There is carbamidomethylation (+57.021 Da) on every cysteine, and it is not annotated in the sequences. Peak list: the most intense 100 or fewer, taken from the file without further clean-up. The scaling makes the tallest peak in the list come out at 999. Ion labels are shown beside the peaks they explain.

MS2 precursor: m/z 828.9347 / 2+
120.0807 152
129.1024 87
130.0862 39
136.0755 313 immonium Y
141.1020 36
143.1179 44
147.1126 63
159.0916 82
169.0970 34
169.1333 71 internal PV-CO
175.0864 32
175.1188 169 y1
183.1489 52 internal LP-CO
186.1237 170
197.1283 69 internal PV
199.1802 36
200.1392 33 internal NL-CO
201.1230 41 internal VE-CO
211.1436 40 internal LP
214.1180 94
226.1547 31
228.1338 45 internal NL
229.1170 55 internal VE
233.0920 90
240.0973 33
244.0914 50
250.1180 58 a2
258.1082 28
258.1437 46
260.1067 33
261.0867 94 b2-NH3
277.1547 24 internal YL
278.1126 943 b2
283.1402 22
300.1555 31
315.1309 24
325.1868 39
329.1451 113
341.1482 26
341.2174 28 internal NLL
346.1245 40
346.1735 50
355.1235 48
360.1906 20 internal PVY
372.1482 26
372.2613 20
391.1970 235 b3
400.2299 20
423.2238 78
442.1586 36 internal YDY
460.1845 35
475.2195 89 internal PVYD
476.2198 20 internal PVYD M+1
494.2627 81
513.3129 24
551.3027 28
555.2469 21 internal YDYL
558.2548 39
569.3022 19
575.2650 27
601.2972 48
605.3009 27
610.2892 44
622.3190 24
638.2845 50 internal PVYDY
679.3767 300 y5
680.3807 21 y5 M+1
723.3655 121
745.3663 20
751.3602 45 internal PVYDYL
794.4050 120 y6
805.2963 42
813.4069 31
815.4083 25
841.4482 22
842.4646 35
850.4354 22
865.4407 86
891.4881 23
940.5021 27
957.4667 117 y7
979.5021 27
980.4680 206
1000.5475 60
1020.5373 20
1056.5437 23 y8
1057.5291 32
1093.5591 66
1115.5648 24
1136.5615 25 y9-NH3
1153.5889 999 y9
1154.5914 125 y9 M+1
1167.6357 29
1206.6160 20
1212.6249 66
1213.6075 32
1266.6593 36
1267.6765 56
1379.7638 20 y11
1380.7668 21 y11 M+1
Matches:
* YNLLPVYDYLVER (almost certain)
PTMs: none
Monoisotopic mass: 1655.8559 Da
Matched intensity: 57%

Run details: Sample from Schistosoma mansoni. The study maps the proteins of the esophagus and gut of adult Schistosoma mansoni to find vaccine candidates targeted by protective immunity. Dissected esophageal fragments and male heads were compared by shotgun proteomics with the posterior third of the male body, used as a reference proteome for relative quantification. Experimental condition: material: male posterior third (back end); time: adult, 45 days after mouse infection; sex: male. The digest was prepared with trypsin.